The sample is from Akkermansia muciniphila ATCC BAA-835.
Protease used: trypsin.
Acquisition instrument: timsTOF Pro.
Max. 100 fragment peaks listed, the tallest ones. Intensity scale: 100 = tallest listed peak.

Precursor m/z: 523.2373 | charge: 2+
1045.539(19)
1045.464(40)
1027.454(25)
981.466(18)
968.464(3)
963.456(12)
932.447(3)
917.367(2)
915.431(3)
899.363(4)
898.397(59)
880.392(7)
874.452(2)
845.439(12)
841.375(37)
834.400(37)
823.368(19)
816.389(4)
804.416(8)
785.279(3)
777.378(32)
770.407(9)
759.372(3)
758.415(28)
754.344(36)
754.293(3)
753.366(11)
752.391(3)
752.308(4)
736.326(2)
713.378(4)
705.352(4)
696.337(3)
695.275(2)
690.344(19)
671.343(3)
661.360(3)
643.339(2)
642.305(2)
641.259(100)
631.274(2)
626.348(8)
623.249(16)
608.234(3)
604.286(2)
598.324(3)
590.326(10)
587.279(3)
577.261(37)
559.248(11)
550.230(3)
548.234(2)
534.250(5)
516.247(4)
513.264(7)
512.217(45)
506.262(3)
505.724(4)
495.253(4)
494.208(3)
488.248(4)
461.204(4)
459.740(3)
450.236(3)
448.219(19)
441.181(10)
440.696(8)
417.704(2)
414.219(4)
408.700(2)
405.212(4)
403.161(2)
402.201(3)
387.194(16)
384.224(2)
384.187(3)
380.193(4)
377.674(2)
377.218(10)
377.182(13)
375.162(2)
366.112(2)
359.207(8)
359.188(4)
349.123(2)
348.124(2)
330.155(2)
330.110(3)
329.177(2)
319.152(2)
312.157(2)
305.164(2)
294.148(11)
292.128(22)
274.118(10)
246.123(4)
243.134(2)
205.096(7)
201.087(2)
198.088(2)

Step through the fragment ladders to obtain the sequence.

Given a precursor m/z of 523.2373 and a charge of 2+, the neutral mass equals 1044.460 Da.

y ladder from the C-terminus, baseline water + proton = 19.018:
y2 294.148: +275.130 = a gap (could be F + Q, or K + M(+15.99), in either order)
y3 441.181: +147.033 = M(+15.99)
y4 512.217: +71.036 = A
y5 641.259: +129.042 = E
y6 754.344: +113.085 = L/I
y7 841.375: +87.031 = S
y8 898.397: +57.022 = G
End of the y ladder to MH+: 147.07 = F

Stepping through the b ions from the N-terminus, beginning from a proton (1.007):
b2 205.096: +204.089 = a gap (could be F + G, in either order)
b3 292.128: +87.032 = S
b4 405.212: +113.084 = L/I
b5 534.250: +129.038 = E
b ion 899.363: +365.113 = unidentified residues
From the final b ion to the whole peptide (MH+ minus water): 128.09 = K

The complement of y 294.148 lies 147.04 from b 899.363: M(+15.99)

The sequence assigned to this spectrum is FGSLEAM[Oxidation]M[Oxidation]K, and its computed mass is 1044.462 Da. Telling L from I takes more than these masses.

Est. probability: 0.99
Explained peaks:
  294.148 y2
  441.181 y3
  512.217 y4
  641.259 y5
  754.344 y6
  377.674 y6++
  841.375 y7
  898.397 y8
  205.096 b2
  292.128 b3
  405.212 b4
  534.250 b5
  899.363 b8
  377.182 y3-CH4SO
  448.219 y4-CH4SO
  494.208 y4-H2O
  577.261 y5-CH4SO
  623.249 y5-H2O
  690.344 y6-CH4SO
  736.326 y6-H2O
  777.378 y7-CH4SO
  823.368 y7-H2O
  834.400 y8-CH4SO
  880.392 y8-H2O
  440.696 y8-H2O++
  274.118 b3-H2O
  516.247 b5-H2O
  587.279 b6-H2O
  377.218 a4
  506.262 a5
  1045.464 parent
  201.087 EA internal
  243.134 LE internal
  366.112 AM[Oxidation]M[Oxidation] internal
  461.204 LEAM[Oxidation] internal
Probably co-isolated: LSSPATLNSR/2 at m/z 523.28, with y5 590.326, y6 661.360, y7 758.415, y8 845.439